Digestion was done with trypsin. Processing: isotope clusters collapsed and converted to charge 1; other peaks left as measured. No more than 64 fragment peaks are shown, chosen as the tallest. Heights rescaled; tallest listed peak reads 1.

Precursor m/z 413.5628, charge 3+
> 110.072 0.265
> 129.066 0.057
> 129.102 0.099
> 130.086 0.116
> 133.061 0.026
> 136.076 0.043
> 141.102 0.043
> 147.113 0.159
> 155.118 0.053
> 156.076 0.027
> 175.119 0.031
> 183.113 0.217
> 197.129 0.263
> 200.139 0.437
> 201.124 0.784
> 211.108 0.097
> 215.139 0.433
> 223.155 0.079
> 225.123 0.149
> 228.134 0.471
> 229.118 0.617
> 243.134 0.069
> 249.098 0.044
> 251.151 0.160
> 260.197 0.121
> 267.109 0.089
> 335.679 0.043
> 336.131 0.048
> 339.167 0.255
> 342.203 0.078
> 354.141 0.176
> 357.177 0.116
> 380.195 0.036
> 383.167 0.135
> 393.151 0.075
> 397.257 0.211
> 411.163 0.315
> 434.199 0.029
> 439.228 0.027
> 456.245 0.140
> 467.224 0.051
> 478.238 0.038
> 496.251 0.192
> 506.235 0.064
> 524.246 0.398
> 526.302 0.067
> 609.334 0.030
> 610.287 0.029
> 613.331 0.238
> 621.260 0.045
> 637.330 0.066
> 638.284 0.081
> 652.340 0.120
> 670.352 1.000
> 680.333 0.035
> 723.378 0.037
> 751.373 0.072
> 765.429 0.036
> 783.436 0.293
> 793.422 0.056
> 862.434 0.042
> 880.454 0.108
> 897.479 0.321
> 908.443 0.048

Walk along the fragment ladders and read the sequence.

The precursor at m/z 413.5628 with charge 3+ has a neutral mass of 1237.667 Da.

From the C-terminus, the y series, with water plus one proton (19.018) as its origin:
y1 147.113: +128.095 = K
y2 260.197: +113.084 = L/I
y3 397.257: +137.060 = H
y4 526.302: +129.045 = E
y5 613.331: +87.029 = S
y6 670.352: +57.021 = G
y7 783.436: +113.084 = L/I
y8 897.479: +114.043 = N
Remainder from the last y ion to MH+: 341.19 = a stretch of undetermined residues

b series | from N-terminus | start H+ (1.007):
b2 229.118: +228.111 = possibly D + L/I, or E + V, or M + P
b3 342.203: +113.085 = L/I
b4 456.245: +114.042 = N

The steps fix <228.111>LNLGSEHLK, where a mass stands for residues that they leave open. L = Leu or Ile.

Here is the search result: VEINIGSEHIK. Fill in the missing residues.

- VE: calculated 228.111, observed 228.111
Whole peptide: calculated 1237.667 Da, measured 1237.667.

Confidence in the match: near certain, 99%
Marked peaks: y6 = 670.352 | a2 = 201.124 | b2 = 229.118 | internal IN = 228.134 | internal IN-CO = 200.139 | internal EI-CO = 215.139 | y8 = 897.479 | internal GSEH = 411.163 | y7 = 783.436 | H immonium = 110.072 | internal EIN-H2O = 339.167 | y5 = 613.331 | y3 = 397.257 | internal SEH = 354.141 | internal HI = 251.151 | y1 = 147.113 | internal EI-H2O = 225.123 | b4 = 456.245 | y2 = 260.197 | y6-H2O = 652.340 | internal EIN = 357.177 | y1-NH3 = 130.086 | y8-NH3 = 880.454 | y1-H2O = 129.102 | b2-H2O = 211.108 | internal EH = 267.109 | internal HI-CO = 223.155 | b3 = 342.203 | internal EI = 243.134 | y4 = 526.302 | internal SEHI = 467.224 | internal SEH-H2O = 336.131 | internal EH-H2O = 249.098 | y6++ = 335.679 | y7-H2O = 765.429 | internal EHI = 380.195